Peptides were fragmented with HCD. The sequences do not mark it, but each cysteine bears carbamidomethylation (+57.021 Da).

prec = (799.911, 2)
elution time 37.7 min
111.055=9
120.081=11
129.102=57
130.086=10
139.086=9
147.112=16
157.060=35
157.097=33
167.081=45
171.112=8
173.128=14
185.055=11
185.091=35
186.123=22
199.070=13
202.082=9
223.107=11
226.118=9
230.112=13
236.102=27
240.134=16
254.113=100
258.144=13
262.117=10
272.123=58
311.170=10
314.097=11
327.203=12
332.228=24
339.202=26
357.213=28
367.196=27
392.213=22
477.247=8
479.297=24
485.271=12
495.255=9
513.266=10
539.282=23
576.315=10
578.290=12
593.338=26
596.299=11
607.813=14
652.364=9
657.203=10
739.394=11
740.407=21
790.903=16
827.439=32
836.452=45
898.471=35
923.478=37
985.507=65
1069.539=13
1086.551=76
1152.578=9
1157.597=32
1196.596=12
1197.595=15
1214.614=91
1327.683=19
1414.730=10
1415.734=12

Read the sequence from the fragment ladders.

Neutral precursor mass: 1597.807 Da, from m/z 799.911 at charge 2+.

y ions in order from the C-terminus, measured from water plus a proton (19.018):
y1 147.112: +128.094 = K
y3 332.228: +185.116 = a gap that may be G + K (this step gives no order)
y4 479.297: +147.069 = F
y5 593.338: +114.041 = N
y6 740.407: +147.069 = F
y7 827.439: +87.032 = S
y8 898.471: +71.032 = A
y9 985.507: +87.036 = S
y10 1086.551: +101.044 = T
y11 1157.597: +71.046 = A
y12 1214.614: +57.017 = G
y14 1414.730: +200.116 = a gap that may be L/I + S, or T + V (this step gives no order)
Going from the last y ion to the whole peptide (MH+): 184.08 = a gap that may be P + S (this step gives no order)

The b ions, taken from the N-terminus, build up from a proton (1.007):
b2 185.091: +184.084 = a gap that may be P + S (this step gives no order)
b3 272.123: +87.032 = S
b(n) 513.266: +241.143 = a gap that may be L/I + Q (this step gives no order)

From b 272.123, y 1214.614 and the neutral mass: 113.08 = L/I

Sequence with mass gaps: (184.084 Da)SLGATSASFNF(185.116 Da)K. I and L are not distinguished.

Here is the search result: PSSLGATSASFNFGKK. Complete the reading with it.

Gap 184.084 -> PS (184.085)
Gap 185.116 -> GK (185.116)
Whole peptide: calculated 1597.810 Da, measured 1597.807.

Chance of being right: 0.99
Fragment matches: y1 at 147.112 | y3 at 332.228 | y4 at 479.297 | y5 at 593.338 | y6 at 740.407 | y7 at 827.439 | y8 at 898.471 | y9 at 985.507 | y10 at 1086.551 | y11 at 1157.597 | y12 at 1214.614 | y12++ at 607.813 | y14 at 1414.730 | b2 at 185.091 | b3 at 272.123 | b6 at 513.266 | y1-H2O at 129.102 | y1-NH3 at 130.086 | y5-NH3 at 576.315 | y12-H2O at 1196.596 | y12-NH3 at 1197.595 | b2-H2O at 167.081 | b3-H2O at 254.113 | b4-H2O at 367.196 | b6-H2O at 495.255 | b7-H2O at 596.299 | a2 at 157.097 | a6 at 485.271 | prec-H2O++ at 790.903 | int. LG at 171.112 | int. GK at 186.123 | int. GAT at 230.112 | int. SLG-H2O at 240.134 | int. SLG at 258.144 | int. FN at 262.117 | immonium F at 120.081 | y14 isotope at 1415.734